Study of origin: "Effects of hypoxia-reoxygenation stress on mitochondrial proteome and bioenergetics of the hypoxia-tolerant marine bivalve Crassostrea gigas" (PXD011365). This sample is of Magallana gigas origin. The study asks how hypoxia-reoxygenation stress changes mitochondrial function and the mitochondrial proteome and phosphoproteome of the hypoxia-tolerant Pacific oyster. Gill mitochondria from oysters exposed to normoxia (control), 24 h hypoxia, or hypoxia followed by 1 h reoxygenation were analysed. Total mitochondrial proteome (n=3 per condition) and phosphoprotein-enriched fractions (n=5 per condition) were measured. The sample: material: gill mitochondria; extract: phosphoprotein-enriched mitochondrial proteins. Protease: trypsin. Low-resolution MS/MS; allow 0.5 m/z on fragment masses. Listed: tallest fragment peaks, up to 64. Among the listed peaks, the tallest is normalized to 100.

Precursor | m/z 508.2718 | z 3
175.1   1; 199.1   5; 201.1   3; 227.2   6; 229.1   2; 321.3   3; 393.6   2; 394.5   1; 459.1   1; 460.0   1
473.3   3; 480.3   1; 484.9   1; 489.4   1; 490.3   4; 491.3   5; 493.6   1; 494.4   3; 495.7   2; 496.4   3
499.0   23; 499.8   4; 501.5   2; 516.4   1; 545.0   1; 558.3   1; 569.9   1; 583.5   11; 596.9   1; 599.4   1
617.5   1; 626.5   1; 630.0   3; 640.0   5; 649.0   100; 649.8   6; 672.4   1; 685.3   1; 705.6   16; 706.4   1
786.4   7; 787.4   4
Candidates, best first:
1) ILMFTMDIGEKPK 99%
PTMs: none; Calculated mass: 1521.7935 Da; Bond coverage: 4 of 12; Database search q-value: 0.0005
Interpreted peaks: y7 at 786.4; y10 2+ at 583.5; y11 2+ at 649.0; y12 2+ at 705.6; a2 at 199.1; y7 M+1 at 787.4